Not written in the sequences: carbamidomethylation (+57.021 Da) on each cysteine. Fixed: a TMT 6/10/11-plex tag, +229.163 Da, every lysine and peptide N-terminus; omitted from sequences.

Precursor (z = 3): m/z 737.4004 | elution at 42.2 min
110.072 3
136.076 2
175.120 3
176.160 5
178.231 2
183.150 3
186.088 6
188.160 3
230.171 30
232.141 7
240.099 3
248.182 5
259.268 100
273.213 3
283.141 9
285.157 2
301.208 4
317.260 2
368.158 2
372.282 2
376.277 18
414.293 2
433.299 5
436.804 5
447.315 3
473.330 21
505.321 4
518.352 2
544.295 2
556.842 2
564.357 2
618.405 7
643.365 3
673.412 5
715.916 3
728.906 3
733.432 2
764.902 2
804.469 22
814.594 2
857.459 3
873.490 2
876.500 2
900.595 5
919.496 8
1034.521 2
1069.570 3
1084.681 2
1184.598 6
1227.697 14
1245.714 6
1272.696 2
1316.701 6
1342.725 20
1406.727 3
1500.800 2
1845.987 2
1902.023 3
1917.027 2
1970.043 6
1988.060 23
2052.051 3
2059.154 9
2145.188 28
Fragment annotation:
230.171 → intact tag
273.213 → a1
301.208 → b1
376.277 → y1
414.293 → b2
505.321 → y2
618.405 → y3
804.469 → y5
900.595 → b4
919.496 → y6
1034.521 → y7
1227.697 → b7-CH4SO
1342.725 → b8-CH4SO
1406.727 → b8
1845.987 → y12-CH4SO
Proposed peptide: ALKEM(+15.99)EDN(+0.98)GELEK
Reliability: 99%
Runners-up: none
Mods: oxidation on M5 and deamidation on N8
Elemental formula: C86[13C]12H163N18[15N]3O33S
Matched intensity: 30%
Cleavages seen: 9 of 12
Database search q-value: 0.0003
From protein: Arginine-binding extracellular protein ArtP (artP, P54535)
Location: 233-245
Stretches of unproven order: K3-E4, M5-E6, G9-E10

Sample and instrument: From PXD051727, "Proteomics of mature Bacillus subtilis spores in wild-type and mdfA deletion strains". The analysed material came from Bacillus subtilis PY79. Peptides were produced with trypsin as the protease. Which instrument? Orbitrap Fusion.